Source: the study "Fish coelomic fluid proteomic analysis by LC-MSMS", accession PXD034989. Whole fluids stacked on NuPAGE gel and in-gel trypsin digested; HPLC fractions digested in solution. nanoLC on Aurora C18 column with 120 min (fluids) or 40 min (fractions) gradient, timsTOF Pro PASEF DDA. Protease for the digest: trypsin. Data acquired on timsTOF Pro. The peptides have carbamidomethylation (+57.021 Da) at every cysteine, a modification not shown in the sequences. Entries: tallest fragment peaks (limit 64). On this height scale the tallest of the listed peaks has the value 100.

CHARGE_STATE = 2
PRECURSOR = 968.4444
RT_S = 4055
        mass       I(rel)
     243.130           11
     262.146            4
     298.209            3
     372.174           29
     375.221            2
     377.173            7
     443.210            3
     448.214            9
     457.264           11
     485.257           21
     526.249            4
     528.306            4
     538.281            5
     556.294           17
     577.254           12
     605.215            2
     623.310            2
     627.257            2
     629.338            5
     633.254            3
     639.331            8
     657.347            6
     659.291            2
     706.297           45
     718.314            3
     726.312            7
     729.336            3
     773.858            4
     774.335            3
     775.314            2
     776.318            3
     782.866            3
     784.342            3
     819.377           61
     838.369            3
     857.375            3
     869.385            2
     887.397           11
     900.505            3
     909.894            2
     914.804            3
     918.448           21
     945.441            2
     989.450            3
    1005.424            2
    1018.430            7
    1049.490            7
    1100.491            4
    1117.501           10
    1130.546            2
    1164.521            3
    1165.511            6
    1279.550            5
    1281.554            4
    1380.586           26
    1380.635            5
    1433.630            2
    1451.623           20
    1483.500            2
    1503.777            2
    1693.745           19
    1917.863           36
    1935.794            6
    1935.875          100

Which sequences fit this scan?
LEELATDDMVIEEADSR [0.99]

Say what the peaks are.
243.130	b2
262.146	y2
372.174	b3
377.173	y3
443.210	int(EELA)
448.214	y4
457.264	a4
485.257	b4
538.281	b5-H2O
556.294	b5
577.254	y5
639.331	b6-H2O
657.347	b6
706.297	y6
726.312	y13(2+)
773.858	y14-H2O(2+)
774.335	y14-NH3(2+)
782.866	y14(2+)
819.377	y7
838.369	y15-H2O(2+)
869.385	b8-H2O
887.397	b8
918.448	y8
1018.430	b9
1049.490	y9
1117.501	b10
1164.521	y10
1279.550	y11
1380.586	y12
1433.630	y13-H2O
1451.623	y13
1693.745	y15
1935.875	prec

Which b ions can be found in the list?
b2, b3, b4, b5, b6, b8, b9 and b10.

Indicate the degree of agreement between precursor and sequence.
m/z calculated: 968.4462. Resulting error: -1.9 ppm.

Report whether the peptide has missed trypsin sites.
None present.

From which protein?
ZP domain-containing protein (LOC116066630, A0A8C9YCV3, Sander lucioperca), residues 497 to 513.